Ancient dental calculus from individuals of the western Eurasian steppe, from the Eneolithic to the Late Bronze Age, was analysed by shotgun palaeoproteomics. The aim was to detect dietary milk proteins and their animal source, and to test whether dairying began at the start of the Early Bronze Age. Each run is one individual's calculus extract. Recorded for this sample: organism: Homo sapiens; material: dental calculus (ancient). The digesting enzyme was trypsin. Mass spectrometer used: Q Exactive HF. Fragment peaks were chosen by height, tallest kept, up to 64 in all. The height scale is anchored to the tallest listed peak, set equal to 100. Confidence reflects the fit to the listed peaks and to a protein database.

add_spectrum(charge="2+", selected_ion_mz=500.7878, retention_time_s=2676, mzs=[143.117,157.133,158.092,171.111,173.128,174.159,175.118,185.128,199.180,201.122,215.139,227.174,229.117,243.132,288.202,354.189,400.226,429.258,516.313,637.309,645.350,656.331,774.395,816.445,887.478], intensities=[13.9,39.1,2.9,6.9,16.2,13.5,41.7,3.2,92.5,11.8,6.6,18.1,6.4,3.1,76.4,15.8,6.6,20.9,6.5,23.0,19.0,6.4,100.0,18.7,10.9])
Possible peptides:
  IIEQ[+0.9840]LDLR, probability 0.99
Modifications: deamidation on Q4
Molecular formula: C44H77N11O15
Error: +1.0 ppm
Order taken from the database: L5-D6
Fragment matches:
* 158.092 = y1-17
* 175.118 = y1
* 199.180 = a2
* 201.122 = internal LD-28
* 215.139 = internal IE-28
* 227.174 = b2
* 229.117 = internal LD
* 243.132 = internal IE
* 288.202 = y2
* 516.313 = y4
* 645.350 = y5
* 774.395 = y6
* 887.478 = y7